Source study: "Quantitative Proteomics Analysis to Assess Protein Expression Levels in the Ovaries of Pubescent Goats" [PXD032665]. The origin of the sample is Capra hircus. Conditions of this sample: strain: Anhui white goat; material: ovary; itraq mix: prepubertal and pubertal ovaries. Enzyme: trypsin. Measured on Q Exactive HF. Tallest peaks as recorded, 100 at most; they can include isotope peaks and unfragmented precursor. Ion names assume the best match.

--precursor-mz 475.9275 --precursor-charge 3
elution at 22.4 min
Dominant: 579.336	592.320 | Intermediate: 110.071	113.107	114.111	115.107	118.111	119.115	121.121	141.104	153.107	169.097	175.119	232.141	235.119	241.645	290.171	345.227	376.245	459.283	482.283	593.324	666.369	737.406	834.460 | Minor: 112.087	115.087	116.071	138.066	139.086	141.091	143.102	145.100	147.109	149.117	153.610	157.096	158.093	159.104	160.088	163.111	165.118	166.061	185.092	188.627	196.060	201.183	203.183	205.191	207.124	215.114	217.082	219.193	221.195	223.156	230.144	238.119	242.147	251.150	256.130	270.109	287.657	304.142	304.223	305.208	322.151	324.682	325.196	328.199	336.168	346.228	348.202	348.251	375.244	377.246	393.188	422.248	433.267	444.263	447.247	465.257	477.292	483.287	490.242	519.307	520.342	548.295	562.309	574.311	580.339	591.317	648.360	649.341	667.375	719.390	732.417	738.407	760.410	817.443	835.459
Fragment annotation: 110.071 [immonium H] | 112.087 [immonium R-NH3] | 113.107 [reporter] | 114.111 [reporter] | 115.107 [reporter] | 118.111 [reporter] | 119.115 [reporter] | 121.121 [reporter] | 141.104 [int. PA-CO] | 157.096 [int. SP-CO] | 158.093 [y1-NH3] | 169.097 [int. PA] | 175.119 [y1] | 185.092 [int. SP] | 207.124 [int. PH-CO] | 215.114 [y2-NH3] | 217.082 [int. TD] | 223.156 [int. HI-CO] | 232.141 [y2] | 235.119 [int. PH] | 238.119 [int. PAS-H2O] | 241.645 [y4²⁺] | 242.147 [y4²⁺ 13C] | 251.150 [int. HI] | 256.130 [int. PAS] | 290.171 [y5²⁺] | 304.142 [int. SPH-H2O] | 322.151 [int. SPH] | 324.682 [y6-H2O²⁺] | 328.199 [y3-NH3] | 345.227 [y3] | 346.228 [y3 13C] | 348.202 [int. PHI] | 348.251 [a1] | 376.245 [b1] | 377.246 [b1 13C] | 393.188 [int. ASPH] | 459.283 [b2-H2O] | 465.257 [y4-NH3] | 482.283 [y4] | 483.287 [y4 13C] | 490.242 [int. PASPH] | 562.309 [y5-NH3] | 574.311 [b3-H2O] | 579.336 [y5] | 580.339 [y5 13C] | 592.320 [b3] | 593.324 [b3 13C] | 648.360 [y6-H2O] | 649.341 [y6-NH3] | 666.369 [y6] | 667.375 [y6 13C] | 719.390 [y7-H2O] | 732.417 [a5] | 737.406 [y7] | 738.407 [y7 13C] | 760.410 [b5] | 834.460 [y8] | 835.459 [y8 13C]
Peptide call: (itraq8)-ATDPASPHIGR [0.99]
Mods: an iTRAQ 8-plex tag on the N-terminus
Chemical formula: C54[13C]7H100N19[15N]O19
Precursor mass error: -5.0 ppm
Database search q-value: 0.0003